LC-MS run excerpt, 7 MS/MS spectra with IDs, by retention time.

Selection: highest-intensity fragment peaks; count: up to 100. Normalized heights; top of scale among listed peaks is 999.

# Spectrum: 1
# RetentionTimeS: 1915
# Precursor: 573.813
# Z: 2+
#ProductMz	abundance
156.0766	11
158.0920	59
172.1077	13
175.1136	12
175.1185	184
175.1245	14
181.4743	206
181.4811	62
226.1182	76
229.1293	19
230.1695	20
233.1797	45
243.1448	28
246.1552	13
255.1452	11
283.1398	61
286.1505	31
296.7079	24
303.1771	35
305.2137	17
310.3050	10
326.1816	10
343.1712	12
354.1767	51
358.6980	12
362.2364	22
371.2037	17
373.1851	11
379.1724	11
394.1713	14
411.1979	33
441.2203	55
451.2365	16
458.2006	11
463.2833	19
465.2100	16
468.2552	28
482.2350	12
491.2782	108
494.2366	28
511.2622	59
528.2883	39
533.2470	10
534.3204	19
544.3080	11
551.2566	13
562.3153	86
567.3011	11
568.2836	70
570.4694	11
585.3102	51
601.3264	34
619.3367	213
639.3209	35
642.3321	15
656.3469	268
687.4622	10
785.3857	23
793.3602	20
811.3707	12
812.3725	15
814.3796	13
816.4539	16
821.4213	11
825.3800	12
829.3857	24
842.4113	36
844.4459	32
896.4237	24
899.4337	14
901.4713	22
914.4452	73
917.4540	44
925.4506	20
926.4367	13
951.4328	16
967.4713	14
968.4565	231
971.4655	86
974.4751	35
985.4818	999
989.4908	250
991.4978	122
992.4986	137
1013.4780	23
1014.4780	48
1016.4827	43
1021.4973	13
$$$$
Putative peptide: [TMTpro]-GEAGPQGAR
Match probability: 99%
Peak labels: 158.09 = y1-NH3 | 175.12 = y1 | 226.12 = internal-AGP | 229.13 = y2-NH3 | 246.16 = y2 | 283.14 = internal-GPQ | 286.15 = y3-NH3 | 303.18 = y3 | 305.21 = whole tag | 354.18 = internal-AGPQ | 362.24 = b1 | 463.28 = a2 | 491.28 = b2 | 511.26 = y5-NH3 | 528.29 = y5 | 534.32 = a3 | 544.31 = b3-H2O | 562.32 = b3 | 568.28 = y6-NH3 | 585.31 = y6 | 601.33 = b4-H2O | 619.34 = b4 | 639.32 = y7-NH3 | 656.35 = y7 | 785.39 = y8 | 816.45 = a6 | 844.45 = b6 | 901.47 = b7

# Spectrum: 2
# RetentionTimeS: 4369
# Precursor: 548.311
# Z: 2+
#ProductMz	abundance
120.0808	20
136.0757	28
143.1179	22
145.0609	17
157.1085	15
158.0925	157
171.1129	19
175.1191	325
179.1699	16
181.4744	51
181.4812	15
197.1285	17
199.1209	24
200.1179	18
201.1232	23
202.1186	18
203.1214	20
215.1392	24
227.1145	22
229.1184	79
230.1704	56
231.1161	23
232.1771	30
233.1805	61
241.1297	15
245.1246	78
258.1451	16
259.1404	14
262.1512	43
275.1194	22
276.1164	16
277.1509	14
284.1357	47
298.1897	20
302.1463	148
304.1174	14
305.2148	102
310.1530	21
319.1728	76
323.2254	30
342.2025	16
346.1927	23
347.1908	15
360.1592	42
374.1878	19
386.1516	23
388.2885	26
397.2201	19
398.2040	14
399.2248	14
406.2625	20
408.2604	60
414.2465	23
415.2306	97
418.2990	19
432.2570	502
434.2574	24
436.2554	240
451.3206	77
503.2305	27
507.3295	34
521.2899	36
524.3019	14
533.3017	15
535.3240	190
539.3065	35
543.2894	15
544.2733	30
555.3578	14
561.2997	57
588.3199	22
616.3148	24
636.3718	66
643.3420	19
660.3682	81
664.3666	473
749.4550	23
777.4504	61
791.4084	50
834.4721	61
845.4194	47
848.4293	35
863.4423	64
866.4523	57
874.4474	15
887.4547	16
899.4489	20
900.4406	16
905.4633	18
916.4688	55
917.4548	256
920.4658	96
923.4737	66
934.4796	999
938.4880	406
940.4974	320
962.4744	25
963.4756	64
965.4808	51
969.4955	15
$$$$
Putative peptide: [TMTpro]-MVEIGSR
Match probability: 99%
Peak labels: 143.12 = internal-IG-CO | 145.06 = internal-GS | 157.11 = y1-H2O | 158.09 = y1-NH3 | 171.11 = internal-IG | 175.12 = y1 | 201.12 = internal-VE-CO | 229.12 = internal-VE | 245.12 = y2-NH3 | 258.15 = internal-IGS | 262.15 = y2 | 302.15 = y3-NH3 | 305.21 = whole tag | 319.17 = y3 | 342.20 = internal-VEI | 399.22 = internal-VEIG | 408.26 = a1 | 414.25 = y4-H2O | 415.23 = y4-NH3 | 432.26 = y4 | 436.26 = b1 | 507.33 = a2 | 535.32 = b2 | 539.31 = precursor-H2O^2 | 543.29 = y5-H2O | 544.27 = y5-NH3 | 561.30 = y5 | 636.37 = a3 | 643.34 = y6-NH3 | 660.37 = y6 | 664.37 = b3 | 749.46 = a4 | 777.45 = b4 | 834.47 = b5

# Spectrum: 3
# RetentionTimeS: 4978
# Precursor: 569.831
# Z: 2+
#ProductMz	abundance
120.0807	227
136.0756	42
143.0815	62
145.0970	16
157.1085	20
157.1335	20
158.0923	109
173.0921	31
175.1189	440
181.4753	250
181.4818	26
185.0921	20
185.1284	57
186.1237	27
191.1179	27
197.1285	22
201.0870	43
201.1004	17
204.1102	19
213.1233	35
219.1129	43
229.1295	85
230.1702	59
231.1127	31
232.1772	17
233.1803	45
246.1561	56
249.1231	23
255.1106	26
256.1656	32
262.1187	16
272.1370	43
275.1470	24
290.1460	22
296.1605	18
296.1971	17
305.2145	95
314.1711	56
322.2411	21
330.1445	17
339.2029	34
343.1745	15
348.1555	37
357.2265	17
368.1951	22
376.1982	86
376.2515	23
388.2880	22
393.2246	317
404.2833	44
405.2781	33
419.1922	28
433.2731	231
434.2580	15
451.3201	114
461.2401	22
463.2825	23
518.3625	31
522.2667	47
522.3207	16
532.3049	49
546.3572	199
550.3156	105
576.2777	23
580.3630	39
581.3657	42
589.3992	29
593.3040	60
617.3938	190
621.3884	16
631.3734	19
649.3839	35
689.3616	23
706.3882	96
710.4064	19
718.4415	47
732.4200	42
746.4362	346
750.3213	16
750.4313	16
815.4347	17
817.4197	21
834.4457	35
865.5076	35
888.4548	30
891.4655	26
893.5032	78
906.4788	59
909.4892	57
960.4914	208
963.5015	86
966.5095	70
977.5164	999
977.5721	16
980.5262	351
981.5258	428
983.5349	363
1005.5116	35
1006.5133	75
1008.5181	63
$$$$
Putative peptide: [TMTpro]-QLAEFAR
Match probability: 99%
Peak labels: 120.08 = immonium F | 157.11 = y1-H2O | 158.09 = y1-NH3 | 175.12 = y1 | 229.13 = y2-NH3 | 246.16 = y2 | 296.16 = internal-LAE-H2O | 305.21 = whole tag | 314.17 = internal-LAE | 330.14 = internal-AEF-H2O | 348.16 = internal-AEF | 376.20 = y3-NH3 | 393.22 = y3 | 405.28 = a1 | 419.19 = internal-AEFA | 433.27 = b1 | 461.24 = internal-LAEF | 518.36 = a2 | 522.27 = y4 | 546.36 = b2 | 576.28 = y5-NH3 | 589.40 = a3 | 593.30 = y5 | 617.39 = b3 | 689.36 = y6-NH3 | 706.39 = y6 | 718.44 = a4 | 746.44 = b4 | 865.51 = a5 | 893.50 = b5

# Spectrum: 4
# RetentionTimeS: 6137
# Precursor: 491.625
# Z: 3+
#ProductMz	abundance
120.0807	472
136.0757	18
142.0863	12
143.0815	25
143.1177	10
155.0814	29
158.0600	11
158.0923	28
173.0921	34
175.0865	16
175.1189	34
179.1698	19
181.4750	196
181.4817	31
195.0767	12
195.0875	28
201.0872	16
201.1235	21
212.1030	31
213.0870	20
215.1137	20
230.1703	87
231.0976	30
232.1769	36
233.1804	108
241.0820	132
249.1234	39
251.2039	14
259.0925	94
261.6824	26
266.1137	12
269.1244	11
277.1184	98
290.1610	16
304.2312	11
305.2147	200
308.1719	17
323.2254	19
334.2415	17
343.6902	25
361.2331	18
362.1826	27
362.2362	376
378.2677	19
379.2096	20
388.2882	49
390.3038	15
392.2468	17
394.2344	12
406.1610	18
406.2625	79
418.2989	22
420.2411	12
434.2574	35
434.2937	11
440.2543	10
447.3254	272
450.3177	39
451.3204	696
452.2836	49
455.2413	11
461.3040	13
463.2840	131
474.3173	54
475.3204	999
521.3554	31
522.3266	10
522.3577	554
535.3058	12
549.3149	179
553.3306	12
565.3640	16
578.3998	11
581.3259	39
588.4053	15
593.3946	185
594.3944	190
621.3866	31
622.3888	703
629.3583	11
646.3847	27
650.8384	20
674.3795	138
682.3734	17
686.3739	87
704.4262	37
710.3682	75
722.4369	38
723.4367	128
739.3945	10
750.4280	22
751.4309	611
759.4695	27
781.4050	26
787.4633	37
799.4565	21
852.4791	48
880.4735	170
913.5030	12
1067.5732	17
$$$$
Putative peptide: [TMTpro]-GLFEEAAK[TMTpro]
Match probability: 99%
Peak labels: 120.08 = immonium F | 143.08 = internal-AA | 173.09 = internal-EA-CO | 201.09 = internal-EA | 231.10 = internal-EE-CO | 241.08 = internal-EE-H2O | 249.12 = internal-FE-CO | 259.09 = internal-EE | 261.68 = y2^2 | 277.12 = internal-FE | 305.21 = whole tag | 334.24 = a1 | 362.24 = b1 | 406.16 = internal-FEE | 434.29 = y1-NH3 | 447.33 = a2 | 451.32 = y1 | 475.32 = b2 | 522.36 = y2 | 593.39 = y3 | 594.39 = a3 | 622.39 = b3 | 704.43 = y4-H2O | 722.44 = y4 | 723.44 = a4 | 751.43 = b4 | 852.48 = a5 | 880.47 = b5

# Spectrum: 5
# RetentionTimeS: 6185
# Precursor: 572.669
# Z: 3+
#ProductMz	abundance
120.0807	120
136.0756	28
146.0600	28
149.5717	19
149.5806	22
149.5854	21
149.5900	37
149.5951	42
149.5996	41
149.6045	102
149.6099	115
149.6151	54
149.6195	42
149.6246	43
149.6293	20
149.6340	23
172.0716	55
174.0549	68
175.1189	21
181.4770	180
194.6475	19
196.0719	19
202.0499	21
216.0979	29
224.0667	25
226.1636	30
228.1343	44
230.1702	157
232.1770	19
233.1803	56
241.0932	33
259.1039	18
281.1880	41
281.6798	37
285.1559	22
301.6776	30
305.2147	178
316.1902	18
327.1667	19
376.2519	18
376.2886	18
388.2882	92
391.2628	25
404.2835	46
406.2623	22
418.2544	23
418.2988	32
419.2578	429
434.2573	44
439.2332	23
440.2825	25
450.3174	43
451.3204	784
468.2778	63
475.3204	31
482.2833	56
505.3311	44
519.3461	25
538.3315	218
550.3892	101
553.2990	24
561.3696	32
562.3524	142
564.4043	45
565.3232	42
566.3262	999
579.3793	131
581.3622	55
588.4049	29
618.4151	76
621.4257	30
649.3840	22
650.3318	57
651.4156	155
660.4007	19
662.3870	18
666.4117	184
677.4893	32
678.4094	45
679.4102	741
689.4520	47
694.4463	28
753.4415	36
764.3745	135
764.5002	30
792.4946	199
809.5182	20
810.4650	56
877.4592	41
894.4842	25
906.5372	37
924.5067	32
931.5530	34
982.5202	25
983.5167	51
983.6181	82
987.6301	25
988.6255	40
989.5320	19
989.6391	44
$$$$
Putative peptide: [TMTpro]-NFLLNGSSQK[TMTpro]
Match probability: 99%
Peak labels: 120.08 = immonium F | 172.07 = internal-NG | 216.10 = internal-SQ | 226.16 = y1^2 | 228.13 = internal-LN | 241.09 = internal-NGS-H2O | 259.10 = internal-NGS | 281.68 = y2-NH3^2 | 285.16 = internal-LNG | 305.21 = whole tag | 391.26 = a1 | 419.26 = b1 | 451.32 = y1 | 538.33 = a2 | 561.37 = y2-H2O | 562.35 = y2-NH3 | 566.33 = b2 | 579.38 = y2 | 651.42 = a3 | 662.39 = b3-NH3 | 666.41 = y3 | 679.41 = b3 | 753.44 = y4 | 764.50 = a4 | 792.49 = b4 | 810.47 = y5 | 906.54 = b5 | 924.51 = y6

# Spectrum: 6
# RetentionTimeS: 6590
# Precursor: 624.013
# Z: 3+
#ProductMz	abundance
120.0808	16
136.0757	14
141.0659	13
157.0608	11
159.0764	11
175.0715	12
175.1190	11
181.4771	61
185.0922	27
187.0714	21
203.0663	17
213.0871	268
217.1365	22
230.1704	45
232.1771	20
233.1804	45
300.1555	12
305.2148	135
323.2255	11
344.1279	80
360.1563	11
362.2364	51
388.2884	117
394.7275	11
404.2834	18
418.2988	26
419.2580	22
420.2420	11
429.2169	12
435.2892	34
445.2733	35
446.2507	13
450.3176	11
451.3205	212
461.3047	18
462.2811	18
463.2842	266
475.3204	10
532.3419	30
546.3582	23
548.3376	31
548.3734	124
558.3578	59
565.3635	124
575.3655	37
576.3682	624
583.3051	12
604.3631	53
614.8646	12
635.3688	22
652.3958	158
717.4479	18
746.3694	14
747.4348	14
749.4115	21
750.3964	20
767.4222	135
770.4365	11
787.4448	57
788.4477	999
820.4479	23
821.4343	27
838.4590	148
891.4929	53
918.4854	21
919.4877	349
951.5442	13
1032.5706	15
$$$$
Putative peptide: [TMTpro]-GTIPDMIADSNK[TMTpro]
Match probability: 99%
Peak labels: 159.08 = internal-AD-CO | 175.07 = internal-DS-CO | 185.09 = internal-PD-CO | 187.07 = internal-AD | 203.07 = internal-DS | 213.09 = internal-PD | 300.16 = internal-IAD | 305.21 = whole tag | 344.13 = internal-PDM | 360.16 = internal-DMI | 362.24 = b1 | 435.29 = a2 | 445.27 = b2-H2O | 451.32 = y1 | 463.28 = b2 | 548.34 = y2-NH3 | 548.37 = a3 | 558.36 = b3-H2O | 565.36 = y2 | 576.37 = b3 | 635.37 = y3-NH3 | 652.40 = y3 | 749.41 = y4-H2O | 750.40 = y4-NH3 | 767.42 = y4 | 770.44 = b5-H2O | 788.45 = b5 | 820.45 = y5-H2O | 821.43 = y5-NH3 | 838.46 = y5 | 891.49 = a6 | 919.49 = b6 | 951.54 = y6 | 1032.57 = b7

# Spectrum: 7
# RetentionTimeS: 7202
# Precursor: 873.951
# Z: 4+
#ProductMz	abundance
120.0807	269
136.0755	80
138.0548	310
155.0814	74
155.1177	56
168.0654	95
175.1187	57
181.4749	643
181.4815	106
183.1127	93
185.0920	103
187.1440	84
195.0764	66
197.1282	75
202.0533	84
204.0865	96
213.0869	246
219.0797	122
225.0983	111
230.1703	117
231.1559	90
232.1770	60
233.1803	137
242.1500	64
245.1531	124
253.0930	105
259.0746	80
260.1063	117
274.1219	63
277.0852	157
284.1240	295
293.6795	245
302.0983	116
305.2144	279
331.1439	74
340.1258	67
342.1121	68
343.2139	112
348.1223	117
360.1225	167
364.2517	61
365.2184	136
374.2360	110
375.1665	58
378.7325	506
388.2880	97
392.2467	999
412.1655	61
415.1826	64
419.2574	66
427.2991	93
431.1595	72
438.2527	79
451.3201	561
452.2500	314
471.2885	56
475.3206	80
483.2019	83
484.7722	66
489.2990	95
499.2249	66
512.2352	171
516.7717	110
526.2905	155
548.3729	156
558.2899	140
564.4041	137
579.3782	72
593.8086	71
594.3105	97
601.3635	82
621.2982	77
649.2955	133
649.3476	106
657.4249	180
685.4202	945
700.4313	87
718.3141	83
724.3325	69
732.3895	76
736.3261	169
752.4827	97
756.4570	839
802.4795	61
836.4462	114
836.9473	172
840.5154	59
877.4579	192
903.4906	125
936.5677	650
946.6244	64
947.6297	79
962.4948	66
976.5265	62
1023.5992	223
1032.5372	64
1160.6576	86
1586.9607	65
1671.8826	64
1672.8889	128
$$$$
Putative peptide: [TMTpro]-SPPVAM[Oxidation]ETASTGMAAVPDALDHSPSSTLK[TMTpro]
Match probability: 90%
Peak labels: 242.15 = internal-AAV | 260.11 = internal-GMA | 274.12 = internal-MAA | 284.12 = internal-PDA | 305.21 = whole tag | 331.14 = internal-GMAA | 340.13 = internal-DHS | 348.12 = internal-AM[Oxidation]E | 364.25 = a1 | 365.22 = internal-PPVA | 392.25 = b1 | 415.18 = internal-DALD | 451.32 = y1 | 471.29 = b2-H2O | 489.30 = b2 | 512.24 = internal-PDALD | 564.40 = y2 | 649.30 = internal-PDALDH | 657.42 = a4 | 685.42 = b4 | 752.48 = y4 | 756.46 = b5 | 836.45 = y13^2 | 836.95 = y13^2 13C | 903.49 = b6 | 936.57 = y6 | 1023.60 = y7 | 1032.54 = b7 | 1160.66 = y8 | 1671.88 = y13 | 1672.89 = y13 13C

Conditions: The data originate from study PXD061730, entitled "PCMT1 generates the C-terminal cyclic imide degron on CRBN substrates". Species listed for the study: Homo sapiens and Mus musculus. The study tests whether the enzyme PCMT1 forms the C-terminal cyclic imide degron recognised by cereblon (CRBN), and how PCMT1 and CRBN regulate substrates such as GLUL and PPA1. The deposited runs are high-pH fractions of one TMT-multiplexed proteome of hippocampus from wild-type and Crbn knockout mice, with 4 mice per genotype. Experimental condition: run type: fraction series; material: hippocampus; tmt channels: wild type and Crbn knockout mice (4 each); fraction: 7. The protease here was trypsin. MS instrument: Orbitrap Eclipse | fragmentation: HCD.